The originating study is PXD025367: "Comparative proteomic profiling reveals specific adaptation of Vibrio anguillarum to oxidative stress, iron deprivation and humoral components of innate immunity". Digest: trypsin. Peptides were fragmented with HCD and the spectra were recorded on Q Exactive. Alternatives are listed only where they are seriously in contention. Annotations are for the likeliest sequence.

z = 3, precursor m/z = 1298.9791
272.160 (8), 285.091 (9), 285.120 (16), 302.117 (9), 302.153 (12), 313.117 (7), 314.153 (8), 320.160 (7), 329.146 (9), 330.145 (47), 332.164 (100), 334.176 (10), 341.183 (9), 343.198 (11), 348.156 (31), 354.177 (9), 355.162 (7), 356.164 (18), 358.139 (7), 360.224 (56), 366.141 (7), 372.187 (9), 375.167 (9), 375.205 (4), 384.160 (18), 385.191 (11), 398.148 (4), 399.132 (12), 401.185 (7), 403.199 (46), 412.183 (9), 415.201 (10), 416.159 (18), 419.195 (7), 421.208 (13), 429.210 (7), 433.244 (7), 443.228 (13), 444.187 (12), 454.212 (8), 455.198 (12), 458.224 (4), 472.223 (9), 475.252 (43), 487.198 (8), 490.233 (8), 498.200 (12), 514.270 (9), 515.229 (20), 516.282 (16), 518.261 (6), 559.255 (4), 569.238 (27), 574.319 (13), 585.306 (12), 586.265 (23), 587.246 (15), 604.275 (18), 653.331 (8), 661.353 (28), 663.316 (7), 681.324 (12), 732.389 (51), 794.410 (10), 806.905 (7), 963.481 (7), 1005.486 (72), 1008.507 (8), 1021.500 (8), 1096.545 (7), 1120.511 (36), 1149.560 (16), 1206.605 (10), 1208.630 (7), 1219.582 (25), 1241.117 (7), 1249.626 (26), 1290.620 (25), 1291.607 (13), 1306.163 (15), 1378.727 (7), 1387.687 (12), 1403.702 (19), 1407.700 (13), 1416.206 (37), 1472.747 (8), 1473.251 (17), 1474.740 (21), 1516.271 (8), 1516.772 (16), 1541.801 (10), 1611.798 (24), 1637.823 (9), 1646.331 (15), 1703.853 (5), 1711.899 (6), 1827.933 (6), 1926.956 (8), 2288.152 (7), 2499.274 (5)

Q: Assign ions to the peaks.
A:
| m/z | ion |
|---|---|
| 360.224 | y3 |
| 475.252 | y4 |
| 574.319 | y5 |
| 661.353 | y6 |
| 732.389 | y7 |
| 1005.486 | y10 |
| 1120.511 | y11 |
| 1219.582 | y12 |
| 1290.620 | y13 |
| 1403.702 | y14 |
| 1474.740 | y15 |
| 1611.798 | y16 |
| 963.481 | y19^2+ |
| 1149.560 | y23^2+ |
| 1249.626 | y25^2+ |
| 1306.163 | y26^2+ |
| 1387.687 | y27^2+ |
| 1416.206 | y28^2+ |
| 1472.747 | y29^2+ |
| 1516.271 | y30^2+ |
| 1646.331 | y32^2+ |
| 332.164 | b3 |
| 403.199 | b4 |
| 490.233 | b5 |
| 604.275 | b6 |
| 343.198 | y3-NH3 |
| 458.224 | y4-NH3 |
| 1241.117 | y25-NH3^2+ |
| 1407.700 | y28-NH3^2+ |
| 1637.823 | y32-NH3^2+ |
| 314.153 | b3-H2O |
| 385.191 | b4-H2O |
| 472.223 | b5-H2O |
| 586.265 | b6-H2O |
| 587.246 | b6-NH3 |
| 375.205 | a4 |
| 272.160 | internal LGT |
| 302.153 | internal MVA |
| 329.146 | internal VDN |
| 330.145 | internal PYS-H2O |
| 334.176 | internal IGY |
| 348.156 | internal PYS |
| 372.187 | internal VASN |
| 375.167 | internal NPY |
| 421.208 | internal YSIG |
| 518.261 | internal PYSIG |
| 681.324 | internal PYSIGY |
| 1473.251 | y29^2+ isotope |
| 1516.772 | y30^2+ isotope |

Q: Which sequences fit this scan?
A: TMVASNPYSIGYISLGTVDNTVHALAVDGTDASVDNVK
Match confidence: 0.99
Other candidates: none

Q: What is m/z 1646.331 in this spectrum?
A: Ion: y32^2+. m/z: 1646.331. Corresponds to the last 32 residues (PYSIGYISLGTVDNTVHALAVDGTDASVDNVK), charge 2+.

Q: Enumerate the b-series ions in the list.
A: b3, b4, b5 and b6.